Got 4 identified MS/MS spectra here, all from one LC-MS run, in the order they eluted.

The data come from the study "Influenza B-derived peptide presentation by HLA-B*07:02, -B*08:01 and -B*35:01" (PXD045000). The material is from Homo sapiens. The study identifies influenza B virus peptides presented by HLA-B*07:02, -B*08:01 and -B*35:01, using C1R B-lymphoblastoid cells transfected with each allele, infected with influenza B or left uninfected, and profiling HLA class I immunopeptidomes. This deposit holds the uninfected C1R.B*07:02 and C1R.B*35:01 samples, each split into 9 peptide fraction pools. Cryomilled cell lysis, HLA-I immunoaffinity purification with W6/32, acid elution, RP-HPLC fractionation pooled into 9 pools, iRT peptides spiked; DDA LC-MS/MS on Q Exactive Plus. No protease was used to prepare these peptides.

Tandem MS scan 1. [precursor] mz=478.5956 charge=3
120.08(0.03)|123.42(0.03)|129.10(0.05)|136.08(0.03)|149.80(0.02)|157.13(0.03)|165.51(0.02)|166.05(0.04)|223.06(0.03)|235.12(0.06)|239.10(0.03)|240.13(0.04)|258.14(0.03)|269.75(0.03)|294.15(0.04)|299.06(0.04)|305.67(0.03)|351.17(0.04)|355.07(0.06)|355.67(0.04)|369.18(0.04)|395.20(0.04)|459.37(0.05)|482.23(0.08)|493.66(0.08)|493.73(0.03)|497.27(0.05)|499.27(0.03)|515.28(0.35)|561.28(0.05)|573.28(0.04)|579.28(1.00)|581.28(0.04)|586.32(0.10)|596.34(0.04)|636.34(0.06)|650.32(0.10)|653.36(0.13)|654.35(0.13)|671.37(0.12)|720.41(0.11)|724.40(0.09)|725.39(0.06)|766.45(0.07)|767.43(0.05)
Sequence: QKEITALAPSTM(ox)K - high
Theoretical neutral mass: 1432.7596 Da; Share of listed intensity explained: 66%; Backbone bonds with an ion: 7 of 12
Ion assignments: b2-H2O^2+ at 120.08; y1-H2O at 129.10; b2-NH3 at 240.13; KE internal at 258.14; y2 at 294.15; b3-NH3 at 369.18; y3 at 395.20; y4 at 482.23; y5-CH4SO at 515.28; y5 at 579.28; y6-CH4SO at 586.32; y6 at 650.32; y12^2+ at 653.36; b6-NH3 at 654.35; b6 at 671.37; b7-H2O at 766.45; b7-NH3 at 767.43

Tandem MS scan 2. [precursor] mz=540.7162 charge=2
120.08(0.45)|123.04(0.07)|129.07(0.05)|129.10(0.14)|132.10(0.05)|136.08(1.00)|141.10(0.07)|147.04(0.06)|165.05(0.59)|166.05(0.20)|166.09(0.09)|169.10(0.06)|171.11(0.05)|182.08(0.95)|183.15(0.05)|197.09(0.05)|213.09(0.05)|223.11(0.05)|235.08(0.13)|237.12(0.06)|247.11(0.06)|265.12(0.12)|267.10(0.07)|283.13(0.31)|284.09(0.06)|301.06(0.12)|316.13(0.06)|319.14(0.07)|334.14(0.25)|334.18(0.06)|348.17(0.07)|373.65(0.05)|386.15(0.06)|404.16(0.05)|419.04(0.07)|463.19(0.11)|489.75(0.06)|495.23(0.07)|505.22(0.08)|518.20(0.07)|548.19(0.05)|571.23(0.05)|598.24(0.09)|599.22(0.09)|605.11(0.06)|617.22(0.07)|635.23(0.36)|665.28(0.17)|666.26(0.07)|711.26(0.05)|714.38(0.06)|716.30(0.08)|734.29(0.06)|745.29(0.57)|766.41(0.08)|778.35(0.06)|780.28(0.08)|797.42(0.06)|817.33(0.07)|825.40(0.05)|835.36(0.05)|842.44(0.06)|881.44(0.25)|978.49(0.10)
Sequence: M(ox)SVEGDYTY - high
Theoretical neutral mass: 1079.4117 Da; Share of listed intensity explained: 39%; Backbone bonds with an ion: 6 of 8
Ion assignments: imm. Y at 136.08; y1 at 182.08; b2 at 235.08; y2-H2O at 265.12; y2 at 283.13; b3-H2O at 316.13; b3 at 334.14; b4 at 463.19; b6-H2O at 617.22; b6 at 635.23; b7-H2O at 780.28

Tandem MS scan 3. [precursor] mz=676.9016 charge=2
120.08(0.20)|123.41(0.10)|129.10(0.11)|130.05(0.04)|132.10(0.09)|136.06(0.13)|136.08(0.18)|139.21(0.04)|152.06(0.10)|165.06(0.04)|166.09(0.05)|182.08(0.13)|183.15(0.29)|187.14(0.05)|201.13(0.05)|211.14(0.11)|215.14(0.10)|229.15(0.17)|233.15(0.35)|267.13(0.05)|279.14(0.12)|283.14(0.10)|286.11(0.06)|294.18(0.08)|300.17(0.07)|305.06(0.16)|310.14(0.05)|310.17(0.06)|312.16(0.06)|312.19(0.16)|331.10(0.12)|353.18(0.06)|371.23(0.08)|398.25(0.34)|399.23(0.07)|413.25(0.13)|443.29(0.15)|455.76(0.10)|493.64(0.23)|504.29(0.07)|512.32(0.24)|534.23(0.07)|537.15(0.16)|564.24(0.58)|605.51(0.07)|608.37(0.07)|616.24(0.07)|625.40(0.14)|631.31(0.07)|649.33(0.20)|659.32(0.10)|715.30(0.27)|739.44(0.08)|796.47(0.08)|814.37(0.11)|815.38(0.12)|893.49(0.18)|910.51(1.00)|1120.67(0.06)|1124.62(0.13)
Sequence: NGKLVINGNPITI - high
Theoretical neutral mass: 1351.7823 Da; Share of listed intensity explained: 38%; Backbone bonds with an ion: 10 of 12
Ion assignments: y1 at 132.10; y2-H2O at 215.14; y2 at 233.15; b3-NH3 at 283.14; NGN internal at 286.11; PIT-H2O internal at 294.18; b3 at 300.17; PIT internal at 312.19; b4 at 413.25; y4 at 443.29; b9^2+ at 455.76; b10^2+ at 504.29; b5 at 512.32; b6-NH3 at 608.37; b6 at 625.40; b7 at 739.44; b8 at 796.47; b9-NH3 at 893.49; b9 at 910.51

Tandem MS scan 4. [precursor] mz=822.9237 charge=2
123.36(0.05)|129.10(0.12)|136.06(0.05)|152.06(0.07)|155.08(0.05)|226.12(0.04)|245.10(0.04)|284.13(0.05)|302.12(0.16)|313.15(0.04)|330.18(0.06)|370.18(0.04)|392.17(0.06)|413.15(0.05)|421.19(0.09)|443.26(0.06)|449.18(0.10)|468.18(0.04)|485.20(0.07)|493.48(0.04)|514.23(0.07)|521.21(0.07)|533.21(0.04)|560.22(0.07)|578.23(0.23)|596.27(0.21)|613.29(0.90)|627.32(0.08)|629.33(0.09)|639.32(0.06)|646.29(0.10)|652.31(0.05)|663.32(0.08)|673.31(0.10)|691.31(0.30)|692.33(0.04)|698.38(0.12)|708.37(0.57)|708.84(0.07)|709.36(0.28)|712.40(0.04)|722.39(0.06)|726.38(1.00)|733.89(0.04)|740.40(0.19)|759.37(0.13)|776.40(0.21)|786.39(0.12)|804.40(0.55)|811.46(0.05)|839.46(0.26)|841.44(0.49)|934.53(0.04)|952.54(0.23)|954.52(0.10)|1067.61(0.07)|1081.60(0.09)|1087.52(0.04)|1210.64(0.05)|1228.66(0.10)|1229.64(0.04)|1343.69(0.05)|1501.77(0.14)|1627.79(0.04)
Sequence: GPM(ox)FELLPGESNKIP - high
Theoretical neutral mass: 1643.8229 Da; Share of listed intensity explained: 61%; Backbone bonds with an ion: 8 of 14
Ion assignments: b2 at 155.08; PGE internal at 284.13; b3 at 302.12; SNK internal at 330.18; PM(ox)F internal at 392.17; a4 at 421.19; SNKI internal at 443.26; b4 at 449.18; PGESN internal at 485.20; b5-CH4SO at 514.23; PM(ox)FE internal at 521.21; b5-H2O at 560.22; b5 at 578.23; PGESNK internal at 613.29; b6-CH4SO at 627.32; a6 at 663.32; b6-H2O at 673.31; b6 at 691.31; b13^2+ at 708.84; y7-H2O at 726.38; b7-CH4SO at 740.40; a7 at 776.40; b7-H2O at 786.39; b7 at 804.40; y8 at 841.44; y9 at 954.52; y10 at 1067.61; b10 at 1087.52